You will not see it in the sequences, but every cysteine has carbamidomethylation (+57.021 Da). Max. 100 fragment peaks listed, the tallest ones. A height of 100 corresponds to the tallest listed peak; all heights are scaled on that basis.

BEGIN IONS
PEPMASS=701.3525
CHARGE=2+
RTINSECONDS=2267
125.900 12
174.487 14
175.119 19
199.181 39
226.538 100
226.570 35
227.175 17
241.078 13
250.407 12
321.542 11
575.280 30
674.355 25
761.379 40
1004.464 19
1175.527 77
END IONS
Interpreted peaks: y11 = 1175.527; y7 = 761.379; a2 = 199.181; y5 = 575.280; y1 = 175.119; y9 = 1004.464; b2 = 227.175
Proposed sequence: ILGNNESVDDVAR, probability 0.99
Modified residues: none | Monoisotopic mass: 1400.6896 Da | Intensity explained: 52% | Bond coverage: 5 of 12 | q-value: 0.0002 | Measured neutral mass: 1400.690 Da | Stretches of unproven order: G3-N4, N5-E6, S7-V8, D9-A12

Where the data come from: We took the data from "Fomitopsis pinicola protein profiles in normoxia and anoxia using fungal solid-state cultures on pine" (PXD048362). The sample material stems from Fomitopsis pinicola. The protease here was trypsin. Run on Orbitrap Exploris 480.